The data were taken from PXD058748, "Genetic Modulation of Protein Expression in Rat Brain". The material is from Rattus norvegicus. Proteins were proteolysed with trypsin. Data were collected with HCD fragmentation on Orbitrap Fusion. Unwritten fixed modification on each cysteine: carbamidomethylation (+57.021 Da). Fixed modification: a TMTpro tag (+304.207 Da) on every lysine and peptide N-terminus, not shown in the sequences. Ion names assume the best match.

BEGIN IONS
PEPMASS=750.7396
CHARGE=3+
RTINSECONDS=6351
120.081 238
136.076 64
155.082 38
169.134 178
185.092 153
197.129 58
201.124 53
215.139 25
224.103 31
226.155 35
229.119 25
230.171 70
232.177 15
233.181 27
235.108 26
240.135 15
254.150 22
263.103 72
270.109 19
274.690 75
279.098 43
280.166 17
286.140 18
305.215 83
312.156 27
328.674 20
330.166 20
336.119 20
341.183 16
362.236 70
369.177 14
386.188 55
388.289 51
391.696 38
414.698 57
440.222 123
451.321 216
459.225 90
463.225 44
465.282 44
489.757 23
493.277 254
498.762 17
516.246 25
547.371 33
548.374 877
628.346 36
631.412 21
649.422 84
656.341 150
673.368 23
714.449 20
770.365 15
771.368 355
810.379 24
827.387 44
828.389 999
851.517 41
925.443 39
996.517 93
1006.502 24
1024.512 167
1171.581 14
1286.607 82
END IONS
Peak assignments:
- y1, 451.321
- y2, 548.374
- y2^2, 274.690
- y3, 649.422
- y5, 851.517
- b1, 362.236
- b2, 493.277
- b3, 656.341
- b4, 771.368
- b5, 828.389
- b6, 925.443
- b7, 1024.512
- b8, 1171.581
- b9, 1286.607
- y3-18, 631.412
- b5-18, 810.379
- b7-18, 1006.502
- a2, 465.282
- a3, 628.346
- a7, 996.517
- GP internal, 155.082
- PV-28 internal, 169.134
- PV internal, 197.129
- DL-28 internal, 201.124
- LT internal, 215.139
- DL internal, 229.119
- FD-28 internal, 235.108
- GPV internal, 254.150
- FD internal, 263.103
- DGP internal, 270.109
- YD internal, 279.098
- DLT-18 internal, 312.156
- DLT internal, 330.166
- YDG internal, 336.119
- DGPV internal, 369.177
- PVFD internal, 459.225
- immonium F, 120.081
- immonium Y, 136.076
- cleaved tag, 305.215
ID: GMYDGPVFDLTTTPK, confident, 99%
Theoretical neutral mass: 2249.1899 Da; Matched intensity: 83%; Precursor neutral mass: 2249.197 Da; Order taken from the database: none